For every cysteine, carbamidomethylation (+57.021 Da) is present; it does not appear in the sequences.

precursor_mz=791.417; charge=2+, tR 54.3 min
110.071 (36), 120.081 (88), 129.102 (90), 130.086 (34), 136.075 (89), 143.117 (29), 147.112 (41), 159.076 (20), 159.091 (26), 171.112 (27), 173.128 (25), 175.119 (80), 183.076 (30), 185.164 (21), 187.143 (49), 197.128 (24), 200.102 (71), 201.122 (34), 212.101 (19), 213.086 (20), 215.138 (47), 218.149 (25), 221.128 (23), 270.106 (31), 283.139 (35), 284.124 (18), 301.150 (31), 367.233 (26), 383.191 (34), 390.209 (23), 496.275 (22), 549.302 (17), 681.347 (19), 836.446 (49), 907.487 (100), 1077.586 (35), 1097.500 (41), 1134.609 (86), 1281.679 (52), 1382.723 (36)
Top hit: AQTFGGIASTVSSLSR
Assignment confidence: almost certain
Calculated mass: 1580.8158 Da; Matched intensity: 54%; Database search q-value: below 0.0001; From protein: indole-3-glycerol-phosphate synthase (PHATRDRAFT_48186, B7G698); Position in protein: 270-285
Identified fragments: 175.119 [y(1)], 549.302 [y(5)], 836.446 [y(8)], 907.487 [y(9)], 1077.586 [y(11)], 1134.609 [y(12)], 1281.679 [y(13)], 1382.723 [y(14)], 200.102 [b(2)], 301.150 [b(3)], 183.076 [b(2)-NH3], 283.139 [b(3)-H2O], 284.124 [b(3)-NH3], 143.117 [int. GI-CO], 159.076 [int. AS], 171.112 [int. GI], 173.128 [int. TV-CO], 201.122 [int. TV], 120.081 [imm F]

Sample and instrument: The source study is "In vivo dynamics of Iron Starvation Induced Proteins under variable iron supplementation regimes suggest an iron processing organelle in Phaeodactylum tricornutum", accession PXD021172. Biological source: Phaeodactylum tricornutum. Proteins were proteolysed with trypsin. Measurements were performed with Q Exactive Plus as the instrument.